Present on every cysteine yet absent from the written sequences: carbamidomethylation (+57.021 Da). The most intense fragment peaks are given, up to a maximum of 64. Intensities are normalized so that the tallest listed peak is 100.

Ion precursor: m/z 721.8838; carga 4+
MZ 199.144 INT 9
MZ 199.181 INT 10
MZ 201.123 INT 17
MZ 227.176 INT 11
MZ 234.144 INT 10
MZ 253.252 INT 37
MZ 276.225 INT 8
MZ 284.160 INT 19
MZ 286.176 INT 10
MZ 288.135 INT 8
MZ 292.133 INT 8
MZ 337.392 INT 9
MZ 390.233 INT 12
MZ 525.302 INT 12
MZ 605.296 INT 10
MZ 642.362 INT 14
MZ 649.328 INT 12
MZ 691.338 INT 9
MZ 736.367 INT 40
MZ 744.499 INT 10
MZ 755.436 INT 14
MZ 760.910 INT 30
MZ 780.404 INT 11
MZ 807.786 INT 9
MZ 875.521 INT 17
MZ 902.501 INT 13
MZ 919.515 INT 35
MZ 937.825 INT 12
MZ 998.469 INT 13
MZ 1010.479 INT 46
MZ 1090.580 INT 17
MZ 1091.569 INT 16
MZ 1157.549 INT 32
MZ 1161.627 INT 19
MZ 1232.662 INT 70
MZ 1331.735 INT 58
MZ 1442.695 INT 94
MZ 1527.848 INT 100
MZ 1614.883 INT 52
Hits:
1. VKYDIFEDFISPVVAASTFLHTAVSK (strong)
Modified residues: none; Elemental formula: C136H206N30O39; Monoisotopic mass: 2883.5058 Da; Precursor mass error: +0.1 ppm; Intensity explained: 54%; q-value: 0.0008; Organism: Nematostella vectensis; Precursor neutral mass: 2883.506 Da
Ions assigned:
1527.848,y15
1232.662,y12
1331.735,y13
1614.883,y16
1010.479,b8
1157.549,b9
284.160,int(SPV)
1161.627,y11
1090.580,y10
201.123,int(IS)
755.436,y7
642.362,y6
902.501,y8
525.302,int(PVVAAS)
234.144,y2
199.144,int(VV)

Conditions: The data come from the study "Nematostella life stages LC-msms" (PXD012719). Origin (species): Nematostella vectensis. Peptides were generated by digestion with trypsin. Spectrometer: Q Exactive. Note that fragments of known charge are reported as if singly charged.